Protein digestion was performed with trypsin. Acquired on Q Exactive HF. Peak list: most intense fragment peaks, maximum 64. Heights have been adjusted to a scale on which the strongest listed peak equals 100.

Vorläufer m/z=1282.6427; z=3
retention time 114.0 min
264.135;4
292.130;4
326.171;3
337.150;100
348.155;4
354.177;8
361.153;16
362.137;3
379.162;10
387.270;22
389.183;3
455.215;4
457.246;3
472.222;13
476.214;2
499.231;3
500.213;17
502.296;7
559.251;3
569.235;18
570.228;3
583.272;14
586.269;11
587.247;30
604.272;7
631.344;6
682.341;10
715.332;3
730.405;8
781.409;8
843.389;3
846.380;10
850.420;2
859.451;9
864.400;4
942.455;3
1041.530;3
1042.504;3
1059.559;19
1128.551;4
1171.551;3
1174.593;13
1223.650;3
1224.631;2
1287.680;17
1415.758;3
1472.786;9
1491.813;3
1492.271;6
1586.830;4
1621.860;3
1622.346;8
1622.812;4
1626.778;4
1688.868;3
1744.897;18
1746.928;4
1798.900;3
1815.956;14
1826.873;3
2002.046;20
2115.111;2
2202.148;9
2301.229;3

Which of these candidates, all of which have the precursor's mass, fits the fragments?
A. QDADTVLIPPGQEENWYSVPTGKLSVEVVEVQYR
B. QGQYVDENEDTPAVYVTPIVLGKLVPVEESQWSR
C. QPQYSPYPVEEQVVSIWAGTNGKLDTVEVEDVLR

(C)

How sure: high
Fragment assignments:
337.150  b3-17
587.247  b5-17
387.270  y3
2002.046  y18
1059.559  y9
1744.897  y16
500.213  b4-17
1287.680  y11
361.153  int. QYS-18
1815.956  y17
583.272  int. PVEEQ
1174.593  y10
586.269  b5-18
379.162  int. QYS
682.341  int. PVEEQV
846.380  b7-18
2202.148  y20
1472.786  y13
859.451  y7
354.177  b3
730.405  y6
604.272  b5
502.296  y4
631.344  y5
455.215  int. PVEE
292.130  int. QY
264.135  int. QY-28
1586.830  y14
348.155  int. YSP
864.400  b7
1626.778  b14-18
2301.229  y21
457.246  int. PYPV
499.231  b4-18
326.171  int. PVE
1415.758  y12
1798.900  y17-17
1042.504  b9-18
1826.873  b16-18
1171.551  b10-18
1621.860  y29^2
389.183  int. PQY
715.332  int. PYPVEE
2115.111  y19
476.214  int. PQYS